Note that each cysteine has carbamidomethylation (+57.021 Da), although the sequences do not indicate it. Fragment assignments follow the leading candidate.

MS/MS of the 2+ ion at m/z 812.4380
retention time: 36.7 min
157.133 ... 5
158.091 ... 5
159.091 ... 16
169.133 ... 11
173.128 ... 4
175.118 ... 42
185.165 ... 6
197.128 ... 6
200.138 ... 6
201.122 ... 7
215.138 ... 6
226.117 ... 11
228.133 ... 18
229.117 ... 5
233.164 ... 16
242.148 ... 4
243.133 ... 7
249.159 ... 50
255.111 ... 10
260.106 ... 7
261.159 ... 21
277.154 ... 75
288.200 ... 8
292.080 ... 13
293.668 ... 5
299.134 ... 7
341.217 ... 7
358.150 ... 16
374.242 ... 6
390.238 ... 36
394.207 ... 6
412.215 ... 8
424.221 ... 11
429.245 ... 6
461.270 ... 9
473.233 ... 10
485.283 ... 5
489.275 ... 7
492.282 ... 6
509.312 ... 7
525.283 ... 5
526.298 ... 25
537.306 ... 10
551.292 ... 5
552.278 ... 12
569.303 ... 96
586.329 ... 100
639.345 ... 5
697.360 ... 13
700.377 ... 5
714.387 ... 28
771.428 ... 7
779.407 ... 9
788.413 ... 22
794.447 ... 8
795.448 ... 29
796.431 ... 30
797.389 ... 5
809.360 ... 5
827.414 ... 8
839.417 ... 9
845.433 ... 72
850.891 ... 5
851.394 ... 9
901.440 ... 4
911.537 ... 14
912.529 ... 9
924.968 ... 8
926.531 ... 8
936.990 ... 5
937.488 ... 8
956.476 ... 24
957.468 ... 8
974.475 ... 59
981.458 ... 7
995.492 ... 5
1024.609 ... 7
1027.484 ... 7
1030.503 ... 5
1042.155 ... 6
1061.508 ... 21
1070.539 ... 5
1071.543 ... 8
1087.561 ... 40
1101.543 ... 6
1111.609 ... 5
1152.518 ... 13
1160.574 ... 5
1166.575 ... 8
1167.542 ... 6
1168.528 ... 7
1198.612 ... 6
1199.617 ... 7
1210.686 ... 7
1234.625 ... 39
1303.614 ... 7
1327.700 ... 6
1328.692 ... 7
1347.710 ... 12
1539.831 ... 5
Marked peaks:
249.159,a2
277.154,b2
374.242,int LFI
390.238,b3
424.221,int YLF
461.270,y4
509.312,a4
537.306,b4
788.413,y7
845.433,y8
974.475,y9
1070.539,y10-NH3
1087.561,y10
1234.625,y11
1347.710,y12
Putative peptide: LYLFIEGPTEQSVK
How sure: confident
Not ruled out: none found
Elemental formula: C76H118N16O23 | Mass error: +3.6 ppm | Share of listed intensity explained: 31% | Backbone bonds with an ion: 7 of 13 | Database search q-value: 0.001 | Neutral mass: 1622.861 Da | Order taken from the database: L1-Y2, P8-E10, Q11-K14

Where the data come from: The sample derives from Nicotiana benthamiana. enzyme=trypsin. MS/MS on Q Exactive, fragmentation by HCD.